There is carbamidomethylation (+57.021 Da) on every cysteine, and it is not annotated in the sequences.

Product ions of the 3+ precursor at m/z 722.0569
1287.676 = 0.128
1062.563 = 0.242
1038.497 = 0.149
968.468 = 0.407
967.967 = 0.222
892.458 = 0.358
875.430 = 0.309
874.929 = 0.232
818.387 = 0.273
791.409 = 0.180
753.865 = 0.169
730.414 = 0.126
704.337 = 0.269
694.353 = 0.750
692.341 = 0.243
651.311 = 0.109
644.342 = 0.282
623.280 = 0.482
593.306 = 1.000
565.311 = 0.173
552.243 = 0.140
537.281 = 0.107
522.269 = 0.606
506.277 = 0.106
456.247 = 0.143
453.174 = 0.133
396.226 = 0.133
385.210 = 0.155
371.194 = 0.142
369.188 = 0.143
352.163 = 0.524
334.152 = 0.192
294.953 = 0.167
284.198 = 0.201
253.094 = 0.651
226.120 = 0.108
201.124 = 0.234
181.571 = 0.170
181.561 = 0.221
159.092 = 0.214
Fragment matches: b2 (284.198); internal-PQK[Acetyl] (396.226); y4 (506.277); y11^2 (644.342); y6 (692.341); b6 (730.414); y7 (791.409); y8-NH3 (875.430); y8 (892.458); y9 (1062.563); y11 (1287.676)
Putative peptide: LK[Acetyl]FDALFPQK[Acetyl]TVADTVMR
Estimated probability: 0.40

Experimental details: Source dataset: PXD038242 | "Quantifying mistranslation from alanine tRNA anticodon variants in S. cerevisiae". In terms of species, the sample is from Saccharomyces cerevisiae. Experimental condition: material: cells; medium: medium lacking leucine and uracil. The digesting enzyme was trypsin. How were the spectra acquired? On Orbitrap Eclipse, using HCD.